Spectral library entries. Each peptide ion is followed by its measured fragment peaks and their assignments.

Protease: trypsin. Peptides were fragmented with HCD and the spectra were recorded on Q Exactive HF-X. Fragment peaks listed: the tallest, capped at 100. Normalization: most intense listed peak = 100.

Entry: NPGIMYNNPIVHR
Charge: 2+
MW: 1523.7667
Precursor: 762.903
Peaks
104.055[8] [imm M]
110.073[12] [imm H]
120.083[6]
129.104[21]
130.087[4]
136.078[9] [imm Y]
143.120[11] [internal-GI-CO]
147.115[13]
155.084[10] [internal-PG]
157.098[4]
169.100[6]
171.115[6] [internal-GI]
175.121[34] [y1]
184.111[11] [a2]
187.075[7]
195.078[7] [b2-NH3]
205.101[4]
209.143[29] [internal-VH-CO]
212.106[66] [b2]
226.159[6]
235.073[7]
237.138[26] [internal-VH]
240.174[6]
244.169[5]
251.117[11] [b3-H2O]
252.101[13] [b3-NH3]
268.169[15] [internal-PGI]
269.128[60] [b3]
300.159[6]
310.181[7]
312.183[41] [y2]
319.164[6]
332.202[5]
337.191[16]
354.219[22] [a4]
365.187[19] [b4-NH3]
382.214[29] [b4]
383.212[4]
399.212[6] [internal-PGIM]
410.203[4]
411.252[20] [y3]
432.249[6]
496.227[13] [b5-NH3]
506.768[5]
513.255[12] [b5]
532.300[10]
562.263[4]
572.300[8] [y9++]
572.790[4]
578.273[4]
579.322[6]
613.802[7]
621.392[40] [y5]
628.843[5] [y10++]
644.348[11]
647.330[5]
648.314[5]
657.352[10] [y11++]
659.296[7] [b6-NH3]
676.319[7] [b6]
697.367[7] [y12-NH3++]
698.884[6]
705.879[63] [y12++]
723.875[7]
724.368[4]
724.871[9]
735.438[22] [y6]
736.416[5]
745.379[17]
745.874[20]
753.369[4]
753.904[22]
754.392[39] [precursor-NH3++]
773.338[5] [b7-NH3]
788.404[5]
790.357[5]
832.425[4]
841.413[5]
843.483[5]
844.504[5]
849.481[41] [y7]
904.395[4]
928.434[5]
977.952[5]
978.479[6]
992.440[4]
1012.547[67] [y8]
1014.540[5]
1027.498[8]
1098.526[5]
1115.595[12]
1126.560[6] [y9-NH3]
1143.588[100] [y9]
1155.557[10]
1226.599[6]
1256.674[21] [y10]
1287.623[11]
1299.712[5]
1313.695[20] [y11]
1396.782[6]
Chance of being right: 0.99

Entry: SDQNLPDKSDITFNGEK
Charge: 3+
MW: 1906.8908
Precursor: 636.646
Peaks
101.073[36] [imm Q]
102.057[36] [imm E]
120.083[21] [imm F]
129.068[12]
129.104[42] [y1-H2O]
130.088[11] [y1-NH3]
131.083[8]
136.077[11]
147.115[29] [y1]
157.063[21]
175.074[21] [a2]
175.121[56]
182.084[10]
183.079[9]
197.131[51]
200.106[17]
200.142[15]
201.126[20]
203.069[31] [b2]
213.090[9]
215.142[100]
225.126[40]
229.120[10]
232.143[10]
234.127[9]
237.126[34]
240.101[22]
243.111[13]
243.137[41]
244.096[20]
244.137[8]
258.112[14]
262.123[9]
265.122[17]
286.154[9]
303.181[95]
326.176[9] [internal-LPD]
331.129[11] [b3]
333.182[10] [y3]
336.160[13]
341.187[16] [internal-PDK]
354.172[21]
355.129[18]
371.196[9]
373.138[7]
375.244[17]
392.199[9]
416.267[73]
428.147[9] [b4-NH3]
441.750[12]
445.173[17] [b4]
447.226[17] [y4]
482.232[8]
483.183[10]
513.239[10]
521.291[10]
529.352[46]
541.231[7] [b5-NH3]
543.247[19] [internal-PDKSD]
558.261[17] [b5]
569.798[11] [y10++]
590.360[8]
594.296[25] [y5]
596.280[9]
597.261[14]
598.254[7]
619.295[8]
627.874[8]
628.370[12]
640.390[11]
656.337[12] [internal-PDKSDI]
657.416[38]
666.832[13] [y12-H2O++]
675.840[91] [y12++]
684.416[12]
694.331[7]
695.345[54] [y6]
732.382[18] [y13++]
742.370[8]
744.372[8]
755.416[7]
772.442[66]
789.406[14] [y14++]
799.882[12]
807.417[10]
808.430[18] [y7]
838.404[9]
844.922[17] [y15-NH3++]
856.425[32]
883.480[13]
900.501[48]
911.944[8]
923.458[13] [y8]
938.458[9]
1009.501[26]
1010.499[28] [y9]
1014.569[9]
1029.547[47]
1100.492[10] [b10]
1350.673[10] [y12]
Chance of being right: 0.99

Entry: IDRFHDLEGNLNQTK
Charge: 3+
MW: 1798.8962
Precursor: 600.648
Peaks
102.057[7] [imm E]
129.104[26] [y1-H2O]
130.088[18] [y1-NH3]
136.077[17]
143.120[29]
147.115[41] [y1]
155.084[12]
169.100[7]
171.115[26]
172.073[6]
173.094[9]
175.121[28]
183.079[15]
184.111[9] [b3-H2O++]
186.126[11]
197.095[10]
201.126[14] [a2]
207.115[14]
212.107[8]
213.163[12]
214.121[100]
216.101[24]
229.096[6]
229.121[6] [b2]
230.153[10] [y2-H2O]
235.111[11]
248.164[64] [y2]
249.164[8]
260.200[24]
274.191[19]
285.160[15]
297.123[17]
313.191[18]
321.184[13]
335.181[7] [b5++]
342.207[39]
361.250[35]
366.144[11]
371.234[8]
376.224[7] [y3]
389.245[10]
392.695[50] [b6++]
394.141[9]
397.216[6]
409.221[9]
411.168[10]
414.243[7]
427.301[6]
435.240[8]
444.288[41]
449.239[16] [b7++]
455.297[8]
457.747[35]
458.250[44]
460.319[19]
463.163[6]
480.191[15]
481.175[12]
490.269[7] [y4]
498.198[11]
498.252[8]
507.268[6]
513.761[10] [b8++]
515.274[6] [b4-NH3]
531.222[6]
548.250[9]
549.240[11]
566.261[7]
571.352[9]
582.812[7]
583.295[10]
589.365[54]
591.360[28]
593.281[7]
594.976[8] [precursor-NH3+++]
595.295[6]
630.354[16]
690.336[6]
702.449[27]
723.300[8]
729.426[9]
743.356[6]
771.473[7]
774.419[17] [y7]
784.381[14] [b6]
786.446[44]
789.486[19]
817.434[18]
818.436[18]
886.494[11]
887.495[55]
898.477[7]
903.472[12] [y8]
914.487[21]
915.489[33]
984.499[6]
986.565[21]
1000.552[6]
1028.523[6]
1029.525[7]
Chance of being right: 0.99